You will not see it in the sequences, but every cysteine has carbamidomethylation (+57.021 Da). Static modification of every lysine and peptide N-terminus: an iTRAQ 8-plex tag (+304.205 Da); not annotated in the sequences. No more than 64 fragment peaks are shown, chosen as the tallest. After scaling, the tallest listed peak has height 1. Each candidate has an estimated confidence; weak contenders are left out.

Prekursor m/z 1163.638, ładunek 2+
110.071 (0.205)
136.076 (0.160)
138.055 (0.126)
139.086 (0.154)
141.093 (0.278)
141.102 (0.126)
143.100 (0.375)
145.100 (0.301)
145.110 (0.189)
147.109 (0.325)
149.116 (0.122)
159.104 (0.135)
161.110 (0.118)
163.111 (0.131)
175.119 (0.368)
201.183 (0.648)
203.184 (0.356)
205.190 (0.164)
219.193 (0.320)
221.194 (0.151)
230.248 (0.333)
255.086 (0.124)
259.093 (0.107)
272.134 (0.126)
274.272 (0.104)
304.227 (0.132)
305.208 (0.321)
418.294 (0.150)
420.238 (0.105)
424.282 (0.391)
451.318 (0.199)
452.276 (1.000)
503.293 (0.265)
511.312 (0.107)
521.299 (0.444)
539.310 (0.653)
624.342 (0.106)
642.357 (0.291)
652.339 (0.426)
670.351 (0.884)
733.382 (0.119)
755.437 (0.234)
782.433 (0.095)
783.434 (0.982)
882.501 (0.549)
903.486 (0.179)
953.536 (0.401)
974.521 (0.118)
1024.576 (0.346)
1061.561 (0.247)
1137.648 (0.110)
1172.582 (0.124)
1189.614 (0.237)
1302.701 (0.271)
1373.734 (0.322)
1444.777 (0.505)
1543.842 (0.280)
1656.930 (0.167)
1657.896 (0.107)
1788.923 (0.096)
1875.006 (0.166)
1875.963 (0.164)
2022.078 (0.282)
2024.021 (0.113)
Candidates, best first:
- FSMLVAAIQSAGLTETLNR - confident, 99%
Mods: only the fixed ones; Molecular formula: C95[13C]7H172N27[15N]O31S; Calculated monoisotopic mass: 2325.2669 Da; Explained intensity: 60%; Backbone bonds with an ion: 14 of 18; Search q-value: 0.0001; Protein match: Transforming growth factor-beta-induced protein ig-h3 (TGFBI, Q15582); Observed mass: 2325.261 Da
Ion assignments:
y1: 175.119
y2-NH3: 272.134
a1: 424.282
b1: 452.276
y4: 503.293
a2: 511.312
b2-H2O: 521.299
b2: 539.310
a3: 642.357
b3-H2O: 652.339
b3: 670.351
y6: 733.382
a4: 755.437
b4: 783.434
b5: 882.501
y8: 903.486
b6: 953.536
y9: 974.521
b7: 1024.576
y10: 1061.561
b8: 1137.648
y11-NH3: 1172.582
y11: 1189.614
y12: 1302.701
y13: 1373.734
y14: 1444.777
y15: 1543.842
y16: 1656.930
y18: 1875.006

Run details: The analysed material came from Homo sapiens. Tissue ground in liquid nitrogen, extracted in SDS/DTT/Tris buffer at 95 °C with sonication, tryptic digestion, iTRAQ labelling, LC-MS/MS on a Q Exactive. Conditions of this sample: material: uterosacral ligament connective tissue. The digesting enzyme was trypsin. The instrument in this experiment was Q Exactive.